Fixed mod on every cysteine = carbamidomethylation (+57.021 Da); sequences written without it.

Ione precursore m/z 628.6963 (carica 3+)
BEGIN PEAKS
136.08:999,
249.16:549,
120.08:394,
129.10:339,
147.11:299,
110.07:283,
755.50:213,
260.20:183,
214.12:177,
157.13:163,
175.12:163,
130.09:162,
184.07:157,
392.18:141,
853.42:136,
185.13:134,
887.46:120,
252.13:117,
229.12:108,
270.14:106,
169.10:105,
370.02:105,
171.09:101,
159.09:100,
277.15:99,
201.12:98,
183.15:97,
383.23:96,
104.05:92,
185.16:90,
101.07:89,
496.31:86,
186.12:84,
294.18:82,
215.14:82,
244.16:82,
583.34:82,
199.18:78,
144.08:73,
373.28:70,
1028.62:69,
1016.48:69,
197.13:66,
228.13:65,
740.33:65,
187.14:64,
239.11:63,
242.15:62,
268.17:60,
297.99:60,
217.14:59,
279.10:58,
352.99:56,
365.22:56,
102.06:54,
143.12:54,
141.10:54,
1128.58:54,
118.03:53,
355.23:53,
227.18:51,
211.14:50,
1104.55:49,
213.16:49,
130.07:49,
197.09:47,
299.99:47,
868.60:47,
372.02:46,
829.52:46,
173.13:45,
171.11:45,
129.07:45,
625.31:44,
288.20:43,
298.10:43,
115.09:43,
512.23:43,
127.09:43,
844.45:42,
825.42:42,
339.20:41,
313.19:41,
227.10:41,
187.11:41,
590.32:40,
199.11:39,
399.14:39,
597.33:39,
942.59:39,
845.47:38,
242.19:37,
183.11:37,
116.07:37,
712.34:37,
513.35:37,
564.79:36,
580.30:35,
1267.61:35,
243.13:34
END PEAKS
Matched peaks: 147.11 -> y1; 260.20 -> y2; 373.28 -> y3; 187.14 -> y3²⁺; 755.50 -> y7; 1028.62 -> y9; 583.34 -> y10²⁺; 277.15 -> b2; 392.18 -> b3; 1016.48 -> b8; 129.10 -> y1-H2O; 130.09 -> y1-NH3; 242.19 -> y2-H2O; 249.16 -> a2; 252.13 -> internal PAT-H2O; 270.14 -> internal PAT; 383.23 -> internal IPAT; 399.14 -> internal THC; 496.31 -> internal PATII; 512.23 -> internal LTHC; 110.07 -> H immonium; 136.08 -> Y immonium
Best candidate: LYDLLTHCIPATIILK
P(correct): 99%
Chemical formula: C88H146N20O23S; Theoretical neutral mass: 1883.0590 Da; Cleavages seen: 9 of 15; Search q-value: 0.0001; Species: Neurospora crassa; Precursor neutral mass: 1883.067 Da

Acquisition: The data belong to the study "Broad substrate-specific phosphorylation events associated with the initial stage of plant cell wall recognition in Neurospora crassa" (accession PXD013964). The material is from Neurospora crassa. Sample details: strain: FGSC 2489; genotype: wild type; medium: Vogel's salts, pre-grown on 2% sucrose; treatment: glucomannodextrins; dose: 2 mM; time: 2 minute. Digestion protease: trypsin. Instrument | Q Exactive.